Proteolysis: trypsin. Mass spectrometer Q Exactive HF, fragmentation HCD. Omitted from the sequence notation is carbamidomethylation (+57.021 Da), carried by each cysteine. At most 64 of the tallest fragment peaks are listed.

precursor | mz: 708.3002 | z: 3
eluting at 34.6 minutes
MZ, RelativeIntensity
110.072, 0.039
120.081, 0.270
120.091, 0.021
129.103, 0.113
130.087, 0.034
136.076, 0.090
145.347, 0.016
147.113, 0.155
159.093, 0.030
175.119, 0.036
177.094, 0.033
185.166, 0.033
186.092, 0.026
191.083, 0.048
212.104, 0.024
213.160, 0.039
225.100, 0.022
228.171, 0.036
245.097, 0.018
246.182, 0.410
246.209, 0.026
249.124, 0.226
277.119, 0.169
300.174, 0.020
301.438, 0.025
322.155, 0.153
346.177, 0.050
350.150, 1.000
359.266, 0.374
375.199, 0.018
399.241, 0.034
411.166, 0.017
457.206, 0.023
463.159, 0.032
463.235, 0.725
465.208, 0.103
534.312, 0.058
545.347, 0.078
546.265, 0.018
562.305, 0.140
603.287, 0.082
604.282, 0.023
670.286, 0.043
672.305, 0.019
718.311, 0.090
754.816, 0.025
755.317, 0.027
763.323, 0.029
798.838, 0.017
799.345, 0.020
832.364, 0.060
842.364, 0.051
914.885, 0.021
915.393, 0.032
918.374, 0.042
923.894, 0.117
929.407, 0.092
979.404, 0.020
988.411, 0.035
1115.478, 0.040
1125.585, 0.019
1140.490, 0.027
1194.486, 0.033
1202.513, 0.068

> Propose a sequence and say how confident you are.
FEYSAWHSGEPNN[Deamidated]GGNAER
Assignment confidence: 0.98

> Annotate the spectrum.
y1 (175.119); y3 (375.199); y5 (546.265); y6 (603.287); y7 (718.311); y8 (832.364); y9 (929.407); y9^2 (465.208); y11 (1115.478); y12 (1202.513); y13^2 (670.286); y14^2 (763.323); y15^2 (798.838); y16^2 (842.364); y17^2 (923.894); y18^2 (988.411); b2 (277.119); b10 (1194.486); y14-NH3^2 (754.816); y17-H2O^2 (914.885); y17-NH3^2 (915.393); y18-H2O^2 (979.404); a2 (249.124); internal HSGE (411.166); Imm-H (110.072); Imm-F (120.081); Imm-Y (136.076); Imm-W (159.093); y14-NH3^2 iso1 (755.317); y15^2 iso1 (799.345)